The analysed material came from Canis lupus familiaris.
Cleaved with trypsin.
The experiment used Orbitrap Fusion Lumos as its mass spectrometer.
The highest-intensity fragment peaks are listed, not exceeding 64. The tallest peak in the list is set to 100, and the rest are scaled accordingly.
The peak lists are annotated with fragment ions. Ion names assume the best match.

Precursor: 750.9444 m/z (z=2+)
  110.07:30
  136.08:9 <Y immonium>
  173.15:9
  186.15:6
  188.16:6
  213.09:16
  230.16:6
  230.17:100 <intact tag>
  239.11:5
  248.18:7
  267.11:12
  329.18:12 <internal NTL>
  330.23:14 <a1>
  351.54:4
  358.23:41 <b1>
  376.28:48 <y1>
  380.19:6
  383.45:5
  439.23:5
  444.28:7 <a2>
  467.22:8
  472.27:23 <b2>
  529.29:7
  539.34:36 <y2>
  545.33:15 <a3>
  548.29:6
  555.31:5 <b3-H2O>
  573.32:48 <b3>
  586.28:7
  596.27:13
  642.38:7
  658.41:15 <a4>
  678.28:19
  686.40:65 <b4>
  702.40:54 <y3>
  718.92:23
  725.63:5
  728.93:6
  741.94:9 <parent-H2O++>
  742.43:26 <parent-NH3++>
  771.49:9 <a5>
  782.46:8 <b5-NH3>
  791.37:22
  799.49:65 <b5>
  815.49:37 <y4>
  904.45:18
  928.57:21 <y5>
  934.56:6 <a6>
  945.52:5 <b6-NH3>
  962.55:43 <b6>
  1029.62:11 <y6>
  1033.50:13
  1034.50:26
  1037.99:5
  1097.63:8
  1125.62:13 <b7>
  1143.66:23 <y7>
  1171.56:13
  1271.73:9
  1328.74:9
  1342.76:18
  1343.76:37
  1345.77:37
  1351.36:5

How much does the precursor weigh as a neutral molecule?
Neutral mass = 2 × (m/z − 1.00728) = 1499.874 Da.

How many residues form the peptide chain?
It has 8 residues.

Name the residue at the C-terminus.
Lysine, i.e. K.

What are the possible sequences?
[TMT6plex]-QNTLLYYK[TMT6plex]
Reliability: 0.99

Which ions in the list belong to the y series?
y1, y2, y3, y4, y5, y6 and y7.

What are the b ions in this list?
b1, b2, b3, b4, b5, b6 and b7.